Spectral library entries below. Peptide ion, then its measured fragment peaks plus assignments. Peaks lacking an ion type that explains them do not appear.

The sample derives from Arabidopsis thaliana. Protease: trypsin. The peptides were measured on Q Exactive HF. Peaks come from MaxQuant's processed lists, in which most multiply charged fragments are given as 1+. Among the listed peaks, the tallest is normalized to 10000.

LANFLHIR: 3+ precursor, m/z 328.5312
86.10/10000 "imm. L/I"
110.07/630 "imm. H"
120.08/2201 "imm. F"
157.13/1221 "a2"
158.09/298 "y1-NH3"
175.12/1537 "y1"
185.13/591 "b2"
186.09/2146 "int(AN)"
213.14/781 "y3²⁺"
234.12/1010 "int(NF-CO)"
262.12/363 "int(NF)"
288.20/1274 "y2"
333.15/696 "int(ANF)"
391.72/457 "y6-NH3²⁺"
425.26/3726 "y3"
538.34/3972 "y4"
685.42/2983 "y5"
799.46/1318 "y6"
853.47/1101 "y7-NH3"
870.49/2563 "y7"
Certainty: secure